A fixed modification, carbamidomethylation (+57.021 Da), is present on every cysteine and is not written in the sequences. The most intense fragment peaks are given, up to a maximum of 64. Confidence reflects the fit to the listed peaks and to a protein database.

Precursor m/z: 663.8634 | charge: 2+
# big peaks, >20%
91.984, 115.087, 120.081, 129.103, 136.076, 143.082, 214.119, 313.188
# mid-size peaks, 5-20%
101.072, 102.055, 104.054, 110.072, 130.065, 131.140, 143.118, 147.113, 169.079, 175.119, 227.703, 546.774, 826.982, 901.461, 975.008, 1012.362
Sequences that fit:
#1 [Carbamyl]-VAVLPSLEWNR, 0.85
#2 another sequence or form, 0.15
Mods: carbamylation on the N-terminus | Elemental formula: C60H95N17O17 | Monoisotopic mass: 1325.7092 Da | Cleavages seen: 5 of 10 | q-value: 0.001 | Precursor neutral mass: 1325.712 Da | Residues the ladder does not order: P5-N10
Peak identities:
- 175.119: y1 +R
- 901.461: y7
- 143.082: b1 +[Carbamyl]-V
- 214.119: b2 +A
- 313.188: b3 +V
- 115.087: a1
- 102.055: immonium E

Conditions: Source organism: Vibrio anguillarum. Digestion was done with trypsin. Acquisition details: instrument Q Exactive, fragmentation HCD.